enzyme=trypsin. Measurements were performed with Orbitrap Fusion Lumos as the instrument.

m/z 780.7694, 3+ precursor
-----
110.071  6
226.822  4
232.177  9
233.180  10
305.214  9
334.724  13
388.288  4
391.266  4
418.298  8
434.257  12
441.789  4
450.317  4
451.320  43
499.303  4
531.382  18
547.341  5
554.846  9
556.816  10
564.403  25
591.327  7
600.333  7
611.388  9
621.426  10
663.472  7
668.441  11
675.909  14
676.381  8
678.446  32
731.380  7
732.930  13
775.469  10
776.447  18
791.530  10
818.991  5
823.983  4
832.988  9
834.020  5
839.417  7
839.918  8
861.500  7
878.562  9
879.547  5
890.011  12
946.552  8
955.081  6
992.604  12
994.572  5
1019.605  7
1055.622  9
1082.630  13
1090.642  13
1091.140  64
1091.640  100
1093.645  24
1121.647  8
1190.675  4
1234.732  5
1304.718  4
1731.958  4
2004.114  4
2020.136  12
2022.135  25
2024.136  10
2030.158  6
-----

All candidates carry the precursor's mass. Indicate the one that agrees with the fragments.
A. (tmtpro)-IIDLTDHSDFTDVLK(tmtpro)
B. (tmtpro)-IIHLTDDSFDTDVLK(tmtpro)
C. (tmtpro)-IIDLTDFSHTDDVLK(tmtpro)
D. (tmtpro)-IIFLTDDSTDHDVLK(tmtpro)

The answer is B. Totals of matched b and y ions: 10 for A, 16 for B, 7 for C and 8 for D.

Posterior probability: 99%
Fragment assignments: y1 at 451.320; y2 at 564.403; y3 at 663.472; y5 at 879.547; y6 at 994.572; b1 at 418.298; b2 at 531.382; b3 at 668.441; b3^2+ at 334.724; b4^2+ at 391.266; b5^2+ at 441.789; b6^2+ at 499.303; b7^2+ at 556.816; b8^2+ at 600.333; b10^2+ at 731.380; b12^2+ at 839.417; b8-H2O^2+ at 591.327; imm(H) at 110.071; cleaved tag at 305.214; b12^2+ isotope at 839.918
Probable co-eluting peptide: (tmtpro)-ELEK(tmtpro)LENSLGGIK(tmtpro), charge 3, m/z 781.48; its peaks: b2 at 547.341; y3 at 621.426; b3 at 676.381; y4 at 678.446; y5 at 791.530; y6 at 878.562; y7 at 992.604; y8 at 1121.647; y9 at 1234.732